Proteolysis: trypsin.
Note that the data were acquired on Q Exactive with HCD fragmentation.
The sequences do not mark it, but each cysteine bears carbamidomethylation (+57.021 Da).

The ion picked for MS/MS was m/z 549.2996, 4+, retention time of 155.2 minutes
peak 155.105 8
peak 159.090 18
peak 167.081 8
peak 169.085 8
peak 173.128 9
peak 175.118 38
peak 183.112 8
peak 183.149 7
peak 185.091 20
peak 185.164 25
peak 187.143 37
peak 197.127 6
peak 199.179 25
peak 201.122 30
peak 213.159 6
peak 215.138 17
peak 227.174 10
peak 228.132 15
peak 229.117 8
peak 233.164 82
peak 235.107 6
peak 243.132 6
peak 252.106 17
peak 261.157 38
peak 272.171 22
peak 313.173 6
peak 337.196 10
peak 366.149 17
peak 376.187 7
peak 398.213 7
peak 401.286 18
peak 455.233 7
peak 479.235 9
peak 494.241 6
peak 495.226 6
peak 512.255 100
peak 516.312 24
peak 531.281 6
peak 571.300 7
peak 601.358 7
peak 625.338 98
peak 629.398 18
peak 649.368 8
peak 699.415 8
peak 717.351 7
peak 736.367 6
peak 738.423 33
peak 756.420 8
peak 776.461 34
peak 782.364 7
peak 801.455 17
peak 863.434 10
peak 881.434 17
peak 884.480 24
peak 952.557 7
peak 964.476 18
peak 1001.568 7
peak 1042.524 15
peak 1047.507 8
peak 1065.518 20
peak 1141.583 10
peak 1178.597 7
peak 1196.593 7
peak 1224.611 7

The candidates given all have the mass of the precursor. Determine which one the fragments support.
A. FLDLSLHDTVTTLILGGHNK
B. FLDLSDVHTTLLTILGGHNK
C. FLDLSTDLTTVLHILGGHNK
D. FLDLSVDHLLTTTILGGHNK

A
Matching the b and y ions to the spectrum gives 12 for A, 9 for B, 8 for C and 8 for D.

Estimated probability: 0.99
Peak annotations: {"398.21": "y3 +HNK", "455.23": "y4 +G", "512.26": "y5 +G", "625.34": "y6 +L", "313.17": "y6²⁺", "738.42": "y7 +I", "952.56": "y9 +TL", "261.16": "b2 +FL", "376.19": "b3 +D", "1042.52": "b9", "1141.58": "b10 +V", "571.30": "b10²⁺", "495.23": "y5-NH3", "1224.61": "b11-H2O", "233.16": "a2", "228.13": "int(LGG)", "252.11": "int(GGH)", "366.15": "int(GGHN)"}